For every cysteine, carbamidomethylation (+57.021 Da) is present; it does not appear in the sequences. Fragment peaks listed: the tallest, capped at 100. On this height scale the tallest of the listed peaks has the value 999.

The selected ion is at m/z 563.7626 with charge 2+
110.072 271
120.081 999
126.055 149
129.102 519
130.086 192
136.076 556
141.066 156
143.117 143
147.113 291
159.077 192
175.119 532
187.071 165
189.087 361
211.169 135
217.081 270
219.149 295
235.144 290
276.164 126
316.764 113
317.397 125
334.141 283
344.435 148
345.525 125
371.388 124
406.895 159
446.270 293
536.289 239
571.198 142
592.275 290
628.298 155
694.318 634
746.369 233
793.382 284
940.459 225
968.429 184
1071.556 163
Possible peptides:
1) ADFVCSTAQK: 90%
Cleavages seen: 4 of 9
Organism: Mus musculus
Measured neutral mass: 1125.511 Da
Order not fixed by the main ion series: A1-D2, C5-Q9
Peak annotations: 147.113 y1; 694.318 y6; 793.382 y7; 940.459 y8; 187.071 b2; 334.141 b3; 129.102 y1-H2O; 130.086 y1-NH3; 159.077 a2; 120.081 immonium F

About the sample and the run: Sample origin: Mus musculus. Sample details: strain: E14 mouse embryonic stem cells; material: cell lysate; genotype: stable expression of human PADI4; extract: cyclic peptide pull-down. Enzyme: trypsin. Precursors were fragmented using HCD; instrument: Q Exactive.